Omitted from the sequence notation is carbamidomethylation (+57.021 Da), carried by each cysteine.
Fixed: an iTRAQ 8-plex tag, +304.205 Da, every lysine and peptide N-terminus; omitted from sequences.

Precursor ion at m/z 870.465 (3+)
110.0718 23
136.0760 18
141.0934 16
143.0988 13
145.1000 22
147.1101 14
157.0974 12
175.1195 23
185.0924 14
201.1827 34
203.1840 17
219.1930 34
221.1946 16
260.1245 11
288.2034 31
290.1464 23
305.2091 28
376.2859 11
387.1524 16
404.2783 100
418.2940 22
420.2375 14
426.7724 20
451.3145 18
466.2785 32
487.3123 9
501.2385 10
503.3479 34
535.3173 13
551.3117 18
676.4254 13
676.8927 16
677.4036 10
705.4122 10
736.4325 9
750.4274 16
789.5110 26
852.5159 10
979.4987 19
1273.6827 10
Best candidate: KN[Deamidated]AGPAFGFMPDDGSGK
Estimated confidence: medium
Precursor neutral mass: 2608.373 Da
Explained peaks:
| m/z | ion |
|---|---|
| 451.3145 | y1+ |
| 979.4987 | y7+ |
| 426.7724 | b2++ |
| 676.8927 | b8++ |
| 750.4274 | b9++ |

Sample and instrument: This sample is of Penaeus vannamei origin. Conditions of this sample: material: hepatopancreas; treatment: white spot syndrome virus infection; time: 12 h post infection. The proteins had been digested by trypsin. Source instrument: Q Exactive HF.